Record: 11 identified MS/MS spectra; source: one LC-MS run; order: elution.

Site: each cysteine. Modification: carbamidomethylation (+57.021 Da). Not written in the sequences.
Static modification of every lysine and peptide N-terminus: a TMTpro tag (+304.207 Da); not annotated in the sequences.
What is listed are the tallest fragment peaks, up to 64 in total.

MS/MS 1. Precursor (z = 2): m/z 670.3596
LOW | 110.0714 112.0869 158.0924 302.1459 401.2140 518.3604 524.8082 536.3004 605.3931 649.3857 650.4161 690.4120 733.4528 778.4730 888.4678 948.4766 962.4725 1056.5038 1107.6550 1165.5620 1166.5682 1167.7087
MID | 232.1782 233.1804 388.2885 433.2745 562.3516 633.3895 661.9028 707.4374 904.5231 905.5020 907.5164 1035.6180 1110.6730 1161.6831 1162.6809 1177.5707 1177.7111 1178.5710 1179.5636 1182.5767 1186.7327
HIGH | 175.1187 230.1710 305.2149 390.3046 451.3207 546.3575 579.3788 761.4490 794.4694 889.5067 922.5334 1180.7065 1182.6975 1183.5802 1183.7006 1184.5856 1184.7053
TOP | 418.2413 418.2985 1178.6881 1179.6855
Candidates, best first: {"SSGLGTDVGSR": "90%"}
Molecular formula: C48[13C]7H95N15[15N]2O21; Calculated mass: 1338.7064 Da; Error: -1.3 ppm; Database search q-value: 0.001; Taxon: Homo sapiens
Labelled peaks: immonium R-NH3 112.09 | y1-NH3 158.09 | y1 175.12 | y3-NH3 302.15 | intact tag 305.21 | y4-NH3 401.21 | y4 418.24 | b3 536.30 | b4 649.39 | y10 948.48

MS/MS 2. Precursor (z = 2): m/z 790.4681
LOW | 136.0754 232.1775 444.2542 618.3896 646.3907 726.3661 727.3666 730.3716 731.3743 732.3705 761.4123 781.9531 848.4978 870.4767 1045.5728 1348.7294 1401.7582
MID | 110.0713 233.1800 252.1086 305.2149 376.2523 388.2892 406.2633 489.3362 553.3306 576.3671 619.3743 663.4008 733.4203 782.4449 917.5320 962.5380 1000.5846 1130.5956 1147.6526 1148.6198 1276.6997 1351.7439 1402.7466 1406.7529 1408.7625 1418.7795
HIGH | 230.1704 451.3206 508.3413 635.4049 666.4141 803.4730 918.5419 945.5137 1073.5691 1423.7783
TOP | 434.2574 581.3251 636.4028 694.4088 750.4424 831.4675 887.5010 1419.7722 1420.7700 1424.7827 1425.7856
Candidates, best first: {"ALSSPGQPSK": "90%"}
Molecular formula: C57[13C]14H120N14[15N]4O21; Calculated mass: 1578.9227 Da; Error: -0.6 ppm; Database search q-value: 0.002; Taxon: Homo sapiens
Labelled peaks: intact tag 305.21 | b1 376.25 | y1 451.32 | b2 489.34 | b3 576.37 | y3 635.40 | b4 663.40 | precursor-NH3^2 781.95 | y6 917.53

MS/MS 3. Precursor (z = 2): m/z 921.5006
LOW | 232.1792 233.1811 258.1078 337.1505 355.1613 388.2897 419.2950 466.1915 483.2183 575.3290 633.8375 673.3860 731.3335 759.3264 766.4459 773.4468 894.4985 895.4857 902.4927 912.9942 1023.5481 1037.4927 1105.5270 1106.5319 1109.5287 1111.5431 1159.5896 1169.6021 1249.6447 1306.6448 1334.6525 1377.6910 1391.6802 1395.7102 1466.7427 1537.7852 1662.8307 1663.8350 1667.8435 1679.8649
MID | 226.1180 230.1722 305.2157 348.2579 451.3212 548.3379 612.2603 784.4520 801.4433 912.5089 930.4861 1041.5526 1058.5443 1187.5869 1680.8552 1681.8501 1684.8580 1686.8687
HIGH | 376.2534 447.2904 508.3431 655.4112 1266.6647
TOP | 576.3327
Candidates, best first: {"AAEPQEQEFGK": "99%"}
Molecular formula: C69[13C]14H130N16[15N]4O26; Calculated mass: 1840.9816 Da; Error: +2.7 ppm; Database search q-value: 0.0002; Taxon: Homo sapiens
Labelled peaks: PQ internal 226.12 | QE internal 258.11 | intact tag 305.22 | EPQ-H2O internal 337.15 | a1 348.26 | EPQ internal 355.16 | b1 376.25 | a2 419.30 | b2 447.29 | y1 451.32 | PQEQ internal 483.22 | y2 508.34 | a3 548.34 | b3 576.33 | PQEQE internal 612.26 | y8^2 633.84 | y3 655.41 | b4 673.39 | PQEQEF internal 759.33 | y4-H2O 766.45 | a5 773.45 | y4 784.45 | b5 801.44 | y5-H2O 894.50 | y5-NH3 895.49 | a6 902.49 | y5 912.51 | precursor-NH3^2 912.99 | b6 930.49 | y6-H2O 1023.55 | y6 1041.55 | b7 1058.54 | a8 1159.59 | y7 1169.60 | b8 1187.59 | y8-NH3 1249.64 | y8 1266.66 | b9 1334.65 | y9-H2O 1377.69 | b10 1391.68 | y9 1395.71 | y10 1466.74

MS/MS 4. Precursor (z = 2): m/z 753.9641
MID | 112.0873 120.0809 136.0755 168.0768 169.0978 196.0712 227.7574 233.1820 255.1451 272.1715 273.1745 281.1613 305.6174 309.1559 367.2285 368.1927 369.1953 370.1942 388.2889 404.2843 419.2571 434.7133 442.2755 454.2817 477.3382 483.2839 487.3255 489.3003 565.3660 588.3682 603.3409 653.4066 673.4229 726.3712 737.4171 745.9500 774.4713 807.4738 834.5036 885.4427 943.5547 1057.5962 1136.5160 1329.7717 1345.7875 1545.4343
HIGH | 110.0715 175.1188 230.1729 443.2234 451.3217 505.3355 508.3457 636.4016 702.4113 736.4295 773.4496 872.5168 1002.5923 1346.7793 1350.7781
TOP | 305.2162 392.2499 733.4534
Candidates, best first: {"SLPATPQGK": "99%"}
Molecular formula: C55[13C]14H117N13[15N]4O19; Calculated mass: 1505.9063 Da; Error: +4.9 ppm; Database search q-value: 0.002; Taxon: Homo sapiens
Labelled peaks: intact tag 305.22 | y4^2 367.23 | b1 392.25 | y1 451.32 | a2 477.34 | b2-H2O 487.33 | b2 505.34 | y2 508.35 | y3 636.40 | b4 673.42 | y4 733.45 | b5 774.47 | y5 834.50 | y7 1002.59

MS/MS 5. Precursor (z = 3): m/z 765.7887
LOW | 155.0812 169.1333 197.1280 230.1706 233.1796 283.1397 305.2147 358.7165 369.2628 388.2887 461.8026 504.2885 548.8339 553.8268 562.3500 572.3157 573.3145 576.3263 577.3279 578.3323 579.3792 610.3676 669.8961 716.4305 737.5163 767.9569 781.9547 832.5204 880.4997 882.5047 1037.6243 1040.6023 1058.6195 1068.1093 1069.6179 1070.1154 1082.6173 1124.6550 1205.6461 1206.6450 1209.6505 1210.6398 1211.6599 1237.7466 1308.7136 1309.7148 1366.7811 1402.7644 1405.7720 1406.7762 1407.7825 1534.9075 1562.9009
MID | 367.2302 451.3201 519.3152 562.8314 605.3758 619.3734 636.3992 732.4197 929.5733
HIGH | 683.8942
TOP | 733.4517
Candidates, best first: {"KGQDSIEPVPGQK": "99%"}
Molecular formula: C83[13C]21H174N20[15N]6O30; Calculated mass: 2294.3416 Da; Error: +1.2 ppm; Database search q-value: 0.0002; Taxon: Homo sapiens
Labelled peaks: PG internal 155.08 | PV-CO internal 169.13 | PV internal 197.13 | PGQ internal 283.14 | intact tag 305.21 | y4-NH3^2 358.72 | y4^2 367.23 | b1^2 369.26 | y1 451.32 | b3^2 461.80 | b4^2 519.32 | b5-H2O^2 553.83 | y2-NH3 562.35 | b5^2 562.83 | y2 579.38 | b6-H2O^2 610.37 | b6^2 619.37 | y3 636.40 | b7^2 683.89 | y4-NH3 716.43 | b8^2 732.42 | y4 733.45 | b1 737.52 | b9^2 781.95 | y5 832.52 | y6 929.57 | b4 1037.62 | y7-H2O 1040.60 | y7 1058.62 | b5 1124.66 | b6 1237.75 | b7 1366.78 | a9 1534.91 | b9 1562.90

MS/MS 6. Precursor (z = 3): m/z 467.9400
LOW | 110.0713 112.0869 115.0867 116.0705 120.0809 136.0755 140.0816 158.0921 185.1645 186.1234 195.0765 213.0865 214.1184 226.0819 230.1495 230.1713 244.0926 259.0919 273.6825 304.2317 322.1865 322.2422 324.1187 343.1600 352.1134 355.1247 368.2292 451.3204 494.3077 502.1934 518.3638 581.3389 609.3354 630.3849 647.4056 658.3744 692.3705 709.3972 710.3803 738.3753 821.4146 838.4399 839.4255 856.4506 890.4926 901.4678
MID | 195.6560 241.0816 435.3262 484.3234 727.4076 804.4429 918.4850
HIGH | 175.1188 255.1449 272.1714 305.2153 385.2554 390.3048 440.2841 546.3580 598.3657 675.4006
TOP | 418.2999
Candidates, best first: {"IQEENVIPR": "99%"}
Molecular formula: C55[13C]7H105N15[15N]2O19; Calculated mass: 1400.7948 Da; Error: +2.4 ppm; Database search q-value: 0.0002; Taxon: Homo sapiens
Labelled peaks: immonium R-NH3 112.09 | y1-NH3 158.09 | y1 175.12 | NV-CO internal 186.12 | NV internal 214.12 | EN-H2O internal 226.08 | EE-H2O internal 241.08 | EN internal 244.09 | y2-NH3 255.14 | EE internal 259.09 | y2 272.17 | intact tag 305.22 | ENV internal 343.16 | y3-NH3 368.23 | y3 385.26 | a1 390.30 | b1 418.30 | y4 484.32 | a2 518.36 | b2 546.36 | y5-NH3 581.34 | y5 598.37 | a3 647.41 | b3-NH3 658.37 | b3 675.40 | y6-H2O 709.40 | y6-NH3 710.38 | y6 727.41 | b4 804.44 | y7-H2O 838.44 | y7-NH3 839.43 | y7 856.45 | a5 890.49 | b5 918.49

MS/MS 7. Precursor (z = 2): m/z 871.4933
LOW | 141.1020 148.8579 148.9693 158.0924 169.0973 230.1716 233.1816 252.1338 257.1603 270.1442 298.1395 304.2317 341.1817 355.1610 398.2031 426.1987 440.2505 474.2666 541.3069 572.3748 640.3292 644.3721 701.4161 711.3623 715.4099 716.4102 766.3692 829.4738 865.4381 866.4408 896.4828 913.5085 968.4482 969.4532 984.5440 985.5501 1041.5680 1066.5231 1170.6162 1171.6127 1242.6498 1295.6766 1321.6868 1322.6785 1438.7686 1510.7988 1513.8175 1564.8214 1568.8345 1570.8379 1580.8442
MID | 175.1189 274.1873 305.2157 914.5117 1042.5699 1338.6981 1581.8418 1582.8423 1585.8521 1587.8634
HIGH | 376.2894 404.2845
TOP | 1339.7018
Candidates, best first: {"VPAEGAPTAAVAEVR": "99%"}
Molecular formula: C70[13C]7H129N19[15N]2O24; Calculated mass: 1740.9695 Da; Error: +1.5 ppm; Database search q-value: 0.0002; Taxon: Homo sapiens
Labelled peaks: y1-NH3 158.09 | y1 175.12 | APT-H2O internal 252.13 | y2-NH3 257.16 | APT internal 270.14 | y2 274.19 | PAE internal 298.14 | intact tag 305.22 | APTA internal 341.18 | PAEG internal 355.16 | a1 376.29 | b1 404.28 | PAEGA internal 426.20 | PTAAV internal 440.25 | y4 474.27 | b3 572.37 | y6 644.37 | b4 701.42 | y7 715.41 | b6 829.47 | y9-NH3 896.48 | y9 913.51 | y10 984.54 | y11 1041.57 | y12 1170.62 | y14 1338.70

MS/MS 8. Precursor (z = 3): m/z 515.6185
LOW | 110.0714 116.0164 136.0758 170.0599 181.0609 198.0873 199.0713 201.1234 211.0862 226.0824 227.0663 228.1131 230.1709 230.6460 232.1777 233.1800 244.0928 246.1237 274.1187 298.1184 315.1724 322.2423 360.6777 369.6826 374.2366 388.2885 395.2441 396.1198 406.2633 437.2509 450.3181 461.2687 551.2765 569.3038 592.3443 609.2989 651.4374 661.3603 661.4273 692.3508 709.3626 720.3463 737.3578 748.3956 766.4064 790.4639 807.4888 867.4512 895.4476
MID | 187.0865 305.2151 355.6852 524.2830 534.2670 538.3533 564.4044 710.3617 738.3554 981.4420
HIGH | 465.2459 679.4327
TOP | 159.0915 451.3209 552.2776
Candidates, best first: {"CSWQDLK": "99%"}
Molecular formula: C56[13C]14H111N13[15N]4O19S; Calculated mass: 1543.8314 Da; Error: +1.5 ppm; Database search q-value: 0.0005
Labelled peaks: immonium W 159.09 | QD internal 244.09 | SW-CO internal 246.12 | SW internal 274.12 | intact tag 305.22 | y4-H2O^2 395.24 | a1 437.25 | y1 451.32 | b1 465.25 | a2 524.28 | b2-H2O 534.27 | b2 552.28 | y2 564.40 | y3-H2O 661.43 | y3 679.43 | a3 710.36 | b3-H2O 720.35 | b3 738.36 | y4-NH3 790.46 | y4 807.49 | b5 981.44

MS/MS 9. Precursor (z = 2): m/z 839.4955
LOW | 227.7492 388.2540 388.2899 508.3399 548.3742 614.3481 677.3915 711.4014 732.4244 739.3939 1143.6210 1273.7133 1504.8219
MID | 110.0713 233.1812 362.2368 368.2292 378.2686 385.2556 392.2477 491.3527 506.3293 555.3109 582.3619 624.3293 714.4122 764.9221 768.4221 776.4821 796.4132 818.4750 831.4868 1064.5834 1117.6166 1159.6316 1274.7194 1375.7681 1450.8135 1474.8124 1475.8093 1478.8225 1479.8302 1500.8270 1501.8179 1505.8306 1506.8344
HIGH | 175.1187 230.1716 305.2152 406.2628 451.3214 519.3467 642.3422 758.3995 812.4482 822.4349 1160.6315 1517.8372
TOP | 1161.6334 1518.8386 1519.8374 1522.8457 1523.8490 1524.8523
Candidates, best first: {"TIPSLTSTSTPLR": "90%"}
Molecular formula: C67[13C]7H129N17[15N]2O24; Calculated mass: 1676.9633 Da; Error: +7.8 ppm; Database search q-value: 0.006; Taxon: Homo sapiens
Labelled peaks: y1 175.12 | intact tag 305.22 | y3-NH3 368.23 | a1 378.27 | y3 385.26 | b1 406.26 | a2 491.35 | b2 519.35 | y11 1159.63

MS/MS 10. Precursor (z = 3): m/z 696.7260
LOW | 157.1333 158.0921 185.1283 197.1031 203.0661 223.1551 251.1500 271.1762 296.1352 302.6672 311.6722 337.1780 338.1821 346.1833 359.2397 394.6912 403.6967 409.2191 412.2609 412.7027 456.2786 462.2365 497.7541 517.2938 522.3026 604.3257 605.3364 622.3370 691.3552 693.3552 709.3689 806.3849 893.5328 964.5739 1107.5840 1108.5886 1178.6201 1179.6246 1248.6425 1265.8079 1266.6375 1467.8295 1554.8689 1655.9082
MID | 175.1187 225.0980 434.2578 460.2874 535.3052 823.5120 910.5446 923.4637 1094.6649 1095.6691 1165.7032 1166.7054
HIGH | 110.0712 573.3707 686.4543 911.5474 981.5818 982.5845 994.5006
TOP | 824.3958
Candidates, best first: {"ETSSDVALASHILTALR": "99%"}
Molecular formula: C84[13C]7H155N23[15N]2O30; Calculated mass: 2087.1547 Da; Error: +0.7 ppm; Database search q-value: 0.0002; Taxon: Homo sapiens
Labelled peaks: immonium H 110.07 | AL-CO internal 157.13 | y1-NH3 158.09 | y1 175.12 | AL internal 185.13 | SH-CO internal 197.10 | SD internal 203.07 | HI-CO internal 223.16 | SH internal 225.10 | HI internal 251.15 | y2-NH3 271.18 | ASH internal 296.14 | SHI internal 338.18 | y3 359.24 | LASH internal 409.22 | y7^2 412.26 | b1 434.26 | y4 460.29 | b2-H2O 517.29 | b2 535.31 | y5 573.37 | b3-H2O 604.33 | b3 622.34 | y6 686.45 | b4-H2O 691.36 | b4 709.37 | b5-H2O 806.38 | y7 823.51 | b5 824.40 | y8 910.54 | b6 923.46 | y9 981.58 | y9 M+1 982.58 | b7 994.50 | y10 1094.66 | b8 1107.58 | b8 M+1 1108.59 | y11 1165.70 | b9 1178.62 | b9 M+1 1179.62

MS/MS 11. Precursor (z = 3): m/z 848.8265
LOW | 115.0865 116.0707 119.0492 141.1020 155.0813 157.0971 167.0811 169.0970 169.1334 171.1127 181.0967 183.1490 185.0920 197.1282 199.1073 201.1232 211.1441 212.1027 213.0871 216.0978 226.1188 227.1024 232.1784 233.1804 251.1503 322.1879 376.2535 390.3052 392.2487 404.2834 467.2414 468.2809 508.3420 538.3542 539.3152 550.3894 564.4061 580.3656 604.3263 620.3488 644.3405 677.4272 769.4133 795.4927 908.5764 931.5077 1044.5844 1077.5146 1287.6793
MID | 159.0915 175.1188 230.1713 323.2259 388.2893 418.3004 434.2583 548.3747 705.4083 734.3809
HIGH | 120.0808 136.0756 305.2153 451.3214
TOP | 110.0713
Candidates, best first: {"ATIDPELNEIHVLSGLSK": "99%"}
Molecular formula: C101[13C]14H192N24[15N]4O35; Calculated mass: 2543.4456 Da; Error: +4.7 ppm; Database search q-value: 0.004; Taxon: Homo sapiens
Labelled peaks: immonium H 110.07 | intact tag 305.22 | b1 376.25 | y1 451.32 | y2 538.35 | b4 705.41 | b11^2 769.41 | y5 795.49 | y6 908.58 | b6 931.51 | b7 1044.58 | b9 1287.68

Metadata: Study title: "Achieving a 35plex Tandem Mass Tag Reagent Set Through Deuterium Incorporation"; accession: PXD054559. organism=Homo sapiens. Conditions of this sample: material: cells. Proteins were digested with trypsin. Fragmentation was carried out by HCD.